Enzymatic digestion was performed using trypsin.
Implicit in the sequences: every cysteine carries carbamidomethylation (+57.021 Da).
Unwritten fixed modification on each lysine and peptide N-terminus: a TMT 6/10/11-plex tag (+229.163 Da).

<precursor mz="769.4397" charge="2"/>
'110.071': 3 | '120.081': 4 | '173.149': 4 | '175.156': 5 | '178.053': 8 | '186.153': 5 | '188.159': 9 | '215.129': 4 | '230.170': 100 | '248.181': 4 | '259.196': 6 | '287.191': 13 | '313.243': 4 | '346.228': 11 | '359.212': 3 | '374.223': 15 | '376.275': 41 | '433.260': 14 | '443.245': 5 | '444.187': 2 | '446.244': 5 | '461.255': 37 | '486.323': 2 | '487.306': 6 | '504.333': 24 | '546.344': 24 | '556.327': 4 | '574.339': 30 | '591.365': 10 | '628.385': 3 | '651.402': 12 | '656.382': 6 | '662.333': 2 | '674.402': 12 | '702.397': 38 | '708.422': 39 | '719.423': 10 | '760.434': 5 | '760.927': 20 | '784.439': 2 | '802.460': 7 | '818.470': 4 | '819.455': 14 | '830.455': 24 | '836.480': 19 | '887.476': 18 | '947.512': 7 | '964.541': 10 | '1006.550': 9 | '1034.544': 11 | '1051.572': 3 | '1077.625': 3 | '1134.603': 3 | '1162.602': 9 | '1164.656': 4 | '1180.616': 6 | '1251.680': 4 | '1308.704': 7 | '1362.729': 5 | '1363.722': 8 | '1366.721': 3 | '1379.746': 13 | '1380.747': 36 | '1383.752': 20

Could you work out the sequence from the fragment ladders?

Neutral mass 1536.865 Da (precursor m/z 769.4397, 2+).

y series, C-terminal residue first, counted from water plus a proton (19.018):
y1 376.275: +357.257 = K(+229.16)
y2 504.333: +128.058 = Q
y3 651.402: +147.069 = F
y4 708.422: +57.020 = G
y5 836.480: +128.058 = Q
y6 964.541: +128.061 = Q
y7 1077.625: +113.084 = L/I
y8 1164.656: +87.031 = S
y9 1251.680: +87.024 = S
The gap from the last y ion to the whole peptide (MH+) is 286.19, which corresponds to G with the terminal +229.16

With a proton (1.007) as the starting point, the b ladder from the N-terminus reads:
b1 287.191: +286.184 = G with the terminal +229.16
b2 374.223: +87.032 = S
b3 461.255: +87.032 = S
b4 574.339: +113.084 = L/I
b5 702.397: +128.058 = Q
b6 830.455: +128.058 = Q
b7 887.476: +57.021 = G
b8 1034.544: +147.068 = F
b9 1162.602: +128.058 = Q
From the end of the b ladder to the whole peptide (MH+, less water): 357.26 = K(+229.16)

For the matched peptide, GSSLQQGFQK, the calculated mass is 1536.867 Da. The masses do not tell L from I, so that choice is not read from the ladders.

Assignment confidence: very strong
Fragment annotation:
- 120.081: imm. F
- 230.170: intact tag
- 259.196: a1
- 287.191: b1
- 346.228: a2
- 374.223: b2
- 376.275: y1
- 433.260: a3
- 443.245: b3-H2O
- 461.255: b3
- 486.323: y2-H2O
- 487.306: y2-NH3
- 504.333: y2
- 546.344: a4
- 556.327: b4-H2O
- 574.339: b4
- 651.402: y3
- 674.402: a5
- 702.397: b5
- 708.422: y4
- 760.434: precursor-H2O++
- 760.927: precursor-NH3++
- 802.460: a6
- 819.455: y5-NH3
- 830.455: b6
- 836.480: y5
- 887.476: b7
- 947.512: y6-NH3
- 964.541: y6
- 1006.550: a8
- 1034.544: b8
- 1077.625: y7
- 1134.603: a9
- 1162.602: b9
- 1164.656: y8
- 1251.680: y9